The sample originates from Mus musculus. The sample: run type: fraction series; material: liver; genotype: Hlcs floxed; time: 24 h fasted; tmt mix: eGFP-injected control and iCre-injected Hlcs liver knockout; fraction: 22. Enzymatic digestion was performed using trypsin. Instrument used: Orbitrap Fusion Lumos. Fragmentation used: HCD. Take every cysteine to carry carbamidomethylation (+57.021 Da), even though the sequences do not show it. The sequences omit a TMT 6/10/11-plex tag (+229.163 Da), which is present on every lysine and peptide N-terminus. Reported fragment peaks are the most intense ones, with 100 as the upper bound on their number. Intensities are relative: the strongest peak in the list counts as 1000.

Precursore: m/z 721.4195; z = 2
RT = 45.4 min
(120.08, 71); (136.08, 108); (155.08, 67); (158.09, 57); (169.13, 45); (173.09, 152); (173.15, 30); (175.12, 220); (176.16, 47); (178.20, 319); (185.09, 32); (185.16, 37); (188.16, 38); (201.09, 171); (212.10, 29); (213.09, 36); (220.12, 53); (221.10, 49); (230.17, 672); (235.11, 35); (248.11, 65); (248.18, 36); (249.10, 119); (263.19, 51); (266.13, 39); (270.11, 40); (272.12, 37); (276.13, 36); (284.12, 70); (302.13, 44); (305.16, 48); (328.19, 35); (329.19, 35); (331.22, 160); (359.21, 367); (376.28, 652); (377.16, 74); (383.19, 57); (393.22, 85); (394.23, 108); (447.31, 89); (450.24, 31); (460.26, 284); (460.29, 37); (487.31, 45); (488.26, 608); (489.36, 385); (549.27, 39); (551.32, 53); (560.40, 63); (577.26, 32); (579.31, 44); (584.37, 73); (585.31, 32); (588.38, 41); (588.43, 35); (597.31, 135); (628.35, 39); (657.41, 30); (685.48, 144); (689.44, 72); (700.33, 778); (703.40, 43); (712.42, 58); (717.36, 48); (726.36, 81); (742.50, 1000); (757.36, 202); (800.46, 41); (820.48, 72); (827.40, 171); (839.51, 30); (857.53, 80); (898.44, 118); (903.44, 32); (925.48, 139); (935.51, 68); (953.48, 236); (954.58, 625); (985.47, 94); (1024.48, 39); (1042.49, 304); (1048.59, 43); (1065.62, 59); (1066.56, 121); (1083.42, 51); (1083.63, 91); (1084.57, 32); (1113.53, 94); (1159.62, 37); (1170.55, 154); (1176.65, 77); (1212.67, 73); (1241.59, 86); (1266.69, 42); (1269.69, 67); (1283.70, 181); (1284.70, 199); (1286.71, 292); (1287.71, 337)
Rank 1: EEPDGPVLK
ID confidence: 99%
PTMs: only the fixed ones
Chemical formula: C59[13C]8H110N12[15N]2O20
Calculated monoisotopic mass: 1440.8230 Da
Error: +1.0 ppm
Protein match: Zinc finger MIZ domain-containing protein 2 (Zmiz2, Q8CIE2)
Protein positions: 693-701
Protein's organism: Mus musculus
Neutral mass: 1440.824 Da
Fragment annotation: y1 = 376.28, y2 = 489.36, y3 = 588.43, y4 = 685.48, y5 = 742.50, y6 = 857.53, y7 = 954.58, y8 = 1083.63, b1 = 359.21, b2 = 488.26, b3 = 585.31, b4 = 700.33, b5 = 757.36, b7 = 953.48, b8 = 1066.56, y6-H2O = 839.51, y8-H2O = 1065.62, a1 = 331.22, a2 = 460.26, a7 = 925.48, parent-H2O++ = 712.42, internal GP = 155.08, internal PD-CO = 185.09, internal PD = 213.09, internal PDG = 270.11, internal PDGPVL = 579.31, whole tag = 230.17